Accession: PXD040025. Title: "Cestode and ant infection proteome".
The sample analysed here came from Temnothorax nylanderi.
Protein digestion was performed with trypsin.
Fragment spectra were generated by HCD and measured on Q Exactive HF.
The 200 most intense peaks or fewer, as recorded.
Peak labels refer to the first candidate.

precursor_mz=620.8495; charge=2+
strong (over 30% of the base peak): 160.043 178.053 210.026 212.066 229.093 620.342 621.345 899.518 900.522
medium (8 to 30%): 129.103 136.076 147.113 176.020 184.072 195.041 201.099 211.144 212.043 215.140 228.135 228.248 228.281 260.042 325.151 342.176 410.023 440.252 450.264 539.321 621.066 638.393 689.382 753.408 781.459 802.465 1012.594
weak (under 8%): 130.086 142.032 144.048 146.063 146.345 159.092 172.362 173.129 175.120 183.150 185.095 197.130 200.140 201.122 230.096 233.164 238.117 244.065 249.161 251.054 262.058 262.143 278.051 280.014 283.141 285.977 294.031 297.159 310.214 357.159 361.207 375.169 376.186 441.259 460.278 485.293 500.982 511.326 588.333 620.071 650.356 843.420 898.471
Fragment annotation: 147.113 is y(1) +K, 262.143 is y(2) +D, 361.207 is y(3) +V, 460.278 is y(4) +V, 588.333 is y(5) +Q, 689.382 is y(6) +T, 802.465 is y(7) +L, 899.518 is y(8) +P, 450.264 is y(8) 2+, 1012.594 is y(9) +L, 229.093 is b(2) +NN, 342.176 is b(3) +L, 129.103 is y(1)-H2O, 130.086 is y(1)-NH3, 212.066 is b(2)-NH3, 325.151 is b(3)-NH3, 201.099 is a(2), 440.252 is int PLTQ, 539.321 is int PLTQV, 230.096 is b(2) isotope, 441.259 is int PLTQ isotope, 900.522 is y(8) isotope
Candidate: NNLPLTQVVDK
Reliability: near certain
Also possible: none close
Mods: none; Precursor error: +1.7 ppm; Explained intensity: 44%; Cleavages seen: 9 of 10; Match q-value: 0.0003; From protein: Prolyl endopeptidase (LOC112455882, A0A6J1PXC1); Location: 341-351; Order not shown by the fragments: none